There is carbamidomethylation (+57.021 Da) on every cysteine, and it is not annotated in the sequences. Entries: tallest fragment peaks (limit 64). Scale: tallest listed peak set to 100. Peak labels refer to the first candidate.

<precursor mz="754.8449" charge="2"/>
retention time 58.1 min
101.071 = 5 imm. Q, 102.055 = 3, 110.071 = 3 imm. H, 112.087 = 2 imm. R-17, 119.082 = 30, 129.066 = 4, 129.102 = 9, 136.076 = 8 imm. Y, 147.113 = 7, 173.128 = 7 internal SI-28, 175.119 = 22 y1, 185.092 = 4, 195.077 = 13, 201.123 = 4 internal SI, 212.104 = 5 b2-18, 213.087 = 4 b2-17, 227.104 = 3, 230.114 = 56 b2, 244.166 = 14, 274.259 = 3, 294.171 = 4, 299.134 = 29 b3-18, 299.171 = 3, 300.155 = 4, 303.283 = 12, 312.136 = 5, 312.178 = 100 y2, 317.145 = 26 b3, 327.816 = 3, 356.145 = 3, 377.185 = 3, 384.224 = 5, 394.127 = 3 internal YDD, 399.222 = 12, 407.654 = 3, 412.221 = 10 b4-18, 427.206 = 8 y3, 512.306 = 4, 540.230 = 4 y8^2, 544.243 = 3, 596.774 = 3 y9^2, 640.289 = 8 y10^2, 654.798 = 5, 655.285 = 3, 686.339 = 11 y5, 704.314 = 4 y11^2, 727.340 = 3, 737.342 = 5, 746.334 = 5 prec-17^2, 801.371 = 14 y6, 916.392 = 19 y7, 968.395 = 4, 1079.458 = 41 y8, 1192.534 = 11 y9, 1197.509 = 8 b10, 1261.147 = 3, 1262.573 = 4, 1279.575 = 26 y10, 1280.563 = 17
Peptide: TQSIYDDMKN(deam)HR [near certain]
Modified residues: deamidation on N10
Formula: C62H97N19O23S
Calculated monoisotopic mass: 1507.6725 Da
Intensity explained: 69%
Source protein: Excitatory amino acid transporter 2 (SLC1A2, P43004)
Location: 519-530
Organism: Homo sapiens

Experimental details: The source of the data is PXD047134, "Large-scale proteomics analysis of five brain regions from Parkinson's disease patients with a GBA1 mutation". Species: Homo sapiens. The sample: material: brain tissue; clinical group: control. Digested with trypsin. The instrument was Q Exactive HF, and the fragmentation method was HCD.